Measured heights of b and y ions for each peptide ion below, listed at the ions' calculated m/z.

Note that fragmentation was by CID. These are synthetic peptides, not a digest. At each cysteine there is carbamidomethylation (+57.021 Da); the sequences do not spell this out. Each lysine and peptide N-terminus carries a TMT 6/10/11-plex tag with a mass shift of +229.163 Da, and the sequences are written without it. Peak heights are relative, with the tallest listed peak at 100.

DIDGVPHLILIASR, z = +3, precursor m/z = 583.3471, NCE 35
223.64 1 y4^2+
262.15 3 y2
333.19 6 y3
345.20 2 b1
446.27 15 y4
458.28 4 b2
461.80 16 y8^2+
482.26 91 b7^2+
510.32 87 y9^2+
538.80 49 b8^2+
559.36 33 y5
559.86 11 y10^2+
573.31 59 b3
588.37 1 y11^2+
595.34 5 b9^2+
630.33 15 b4
645.88 1 y12^2+
651.88 15 b10^2+
672.44 80 y6
702.42 4 y13^2+
708.43 4 b11^2+
729.40 100 b5
743.95 2 b12^2+
785.52 52 y7
787.46 5 b13^2+
826.45 4 b6
922.58 16 y8
963.51 3 b7
1019.64 9 y9

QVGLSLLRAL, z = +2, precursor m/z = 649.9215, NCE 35
203.14 1 y2
358.23 45 b1
359.24 8 y3
457.30 22 b2
472.32 5 y4
514.32 12 b3
548.86 100 b8^2+
584.37 26 b9^2+
585.41 6 y5
627.40 23 b4
672.44 14 y6
714.43 23 b5
785.52 6 y7
827.52 26 b6
842.55 51 y8
940.60 20 b7
941.61 61 y9

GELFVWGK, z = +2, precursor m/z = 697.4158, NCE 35
287.19 5 b1
376.28 14 y1
416.23 37 b2
433.30 47 y2
489.80 2 y6^2+
529.32 33 b3
619.38 100 y3
676.39 75 b4
718.44 41 y4
775.46 73 b5
865.51 42 y5
961.53 27 b6
978.60 33 y6
1018.56 12 b7
1107.64 6 y7

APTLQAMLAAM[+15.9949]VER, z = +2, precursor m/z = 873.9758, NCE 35
301.21 67 b1
612.39 17 b4
692.34 33 y6
740.45 33 b5
811.49 17 b6
942.53 33 b7
1007.50 17 y9
1055.61 33 b8
1126.65 33 b9
1135.56 17 y10
1197.69 33 b10
1446.74 100 y13

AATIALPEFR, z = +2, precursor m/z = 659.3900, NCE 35
301.21 21 b1
322.19 94 y2
372.24 18 b2
451.23 3 y3
473.29 35 b3
473.77 7 y8^2+
548.28 21 y4
586.38 64 b4
732.40 27 y6
770.50 100 b6
845.49 18 y7
867.55 2 b7
946.54 24 y8
996.59 64 b8
1017.57 29 y9
1143.66 7 b9

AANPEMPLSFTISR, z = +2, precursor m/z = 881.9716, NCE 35
301.21 21 b1
372.24 27 b2
375.24 2 y3
476.28 4 y4
486.29 67 b3
583.34 5 b4
623.35 5 y5
639.33 1 y11^2+
696.35 1 y12^2+
710.38 8 y6
712.38 52 b5
823.47 2 y7
843.42 61 b6
920.52 56 y8
940.48 2 b7
1051.56 47 y9
1053.56 11 b8
1140.59 6 b9
1180.60 7 y10
1277.66 100 y11
1287.66 3 b10
1388.71 4 b11
1391.70 25 y12
1462.74 24 y13
1501.79 2 b12
1588.82 5 b13

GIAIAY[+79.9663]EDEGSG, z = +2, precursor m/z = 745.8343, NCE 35
220.09 6 y3
287.19 6 b1
349.14 6 y4
400.28 15 b2
464.16 9 y5
471.31 18 b3
584.40 76 b4
593.20 38 y6
655.43 100 b5
836.23 26 y7
898.46 100 b6
907.27 32 y8
1020.36 6 y9
1027.51 56 b7
1091.39 9 y10
1142.53 35 b8
1271.58 56 b9
1328.60 15 b10